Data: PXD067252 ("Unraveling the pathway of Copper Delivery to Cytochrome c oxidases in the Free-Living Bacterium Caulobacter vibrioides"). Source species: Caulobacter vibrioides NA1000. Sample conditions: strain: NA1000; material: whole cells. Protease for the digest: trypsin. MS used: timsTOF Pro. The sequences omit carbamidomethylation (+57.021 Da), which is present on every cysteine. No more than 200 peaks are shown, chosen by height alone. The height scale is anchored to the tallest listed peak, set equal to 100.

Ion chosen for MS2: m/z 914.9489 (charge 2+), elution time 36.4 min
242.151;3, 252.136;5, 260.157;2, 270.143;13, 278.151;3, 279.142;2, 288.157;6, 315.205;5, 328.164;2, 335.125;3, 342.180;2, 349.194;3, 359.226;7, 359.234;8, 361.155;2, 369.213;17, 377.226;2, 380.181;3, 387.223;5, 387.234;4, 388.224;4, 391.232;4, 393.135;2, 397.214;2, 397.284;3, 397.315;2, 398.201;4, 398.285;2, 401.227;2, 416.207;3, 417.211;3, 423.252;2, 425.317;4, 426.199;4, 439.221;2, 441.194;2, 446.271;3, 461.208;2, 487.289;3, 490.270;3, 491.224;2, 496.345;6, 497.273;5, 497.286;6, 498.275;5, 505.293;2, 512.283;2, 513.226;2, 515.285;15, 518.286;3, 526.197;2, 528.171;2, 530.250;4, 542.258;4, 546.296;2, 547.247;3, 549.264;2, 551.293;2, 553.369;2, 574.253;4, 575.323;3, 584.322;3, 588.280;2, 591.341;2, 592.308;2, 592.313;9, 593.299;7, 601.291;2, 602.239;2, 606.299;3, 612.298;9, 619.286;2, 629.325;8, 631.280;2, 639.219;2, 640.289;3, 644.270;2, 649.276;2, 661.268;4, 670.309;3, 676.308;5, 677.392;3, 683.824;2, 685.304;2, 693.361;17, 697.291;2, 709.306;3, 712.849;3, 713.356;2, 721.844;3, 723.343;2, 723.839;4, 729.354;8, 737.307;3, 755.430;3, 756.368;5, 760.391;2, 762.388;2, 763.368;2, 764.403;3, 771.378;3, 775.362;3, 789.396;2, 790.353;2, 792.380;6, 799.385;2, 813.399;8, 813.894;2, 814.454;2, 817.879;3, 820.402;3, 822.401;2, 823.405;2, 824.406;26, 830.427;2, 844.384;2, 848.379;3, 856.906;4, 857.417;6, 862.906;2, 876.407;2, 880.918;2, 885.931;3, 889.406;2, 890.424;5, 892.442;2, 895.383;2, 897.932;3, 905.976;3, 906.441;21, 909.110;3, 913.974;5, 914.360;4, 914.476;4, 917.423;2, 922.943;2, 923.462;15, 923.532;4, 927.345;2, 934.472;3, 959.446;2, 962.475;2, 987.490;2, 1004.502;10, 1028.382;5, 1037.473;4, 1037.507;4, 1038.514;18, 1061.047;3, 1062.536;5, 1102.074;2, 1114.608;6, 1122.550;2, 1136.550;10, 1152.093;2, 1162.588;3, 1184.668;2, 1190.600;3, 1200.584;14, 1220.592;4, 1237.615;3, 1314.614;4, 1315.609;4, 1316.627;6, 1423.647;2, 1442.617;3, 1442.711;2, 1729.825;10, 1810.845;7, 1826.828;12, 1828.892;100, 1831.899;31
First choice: VSTVQNYNVMTSNLMK
Certainty: 99%
Other contenders: none
Modified residues: none; Formula: C77H129N21O26S2; Theoretical neutral mass: 1827.8859 Da; Share of listed intensity explained: 44%; Bonds covered: 12 of 15; Source protein: Flagellar hook-associated protein FlgL (flgL, A0A0H3C873); Protein positions: 4-19
Peak labels: 260.157 a3 | 270.143 b3-H2O | 278.151 y2 | 288.157 b3 | 342.180 int. VQN | 369.213 b4-H2O | 387.223 b4 | 391.232 y3 | 487.289 a5 | 491.224 int. NYNV | 497.273 b5-H2O | 515.285 b5 | 592.313 y5 | 612.298 b6-NH3 | 629.325 b6 | 693.361 y6 | 712.849 y12-H2O(2+) | 713.356 y12-H2O(2+) M+1 | 721.844 y12(2+) | 771.378 y13(2+) | 775.362 b7-NH3 | 792.380 b7 | 813.399 y14-NH3(2+) | 813.894 y14-NH3(2+) M+1 | 824.406 y7 | 856.906 y15-NH3(2+) | 889.406 b8-NH3 | 906.441 b8 | 923.462 y8 | 987.490 b9-H2O | 1037.507 y9 | 1136.550 b10 | 1200.584 y10 | 1314.614 y11 | 1315.609 y11 M+1 | 1729.825 y15 | 1828.892 precursor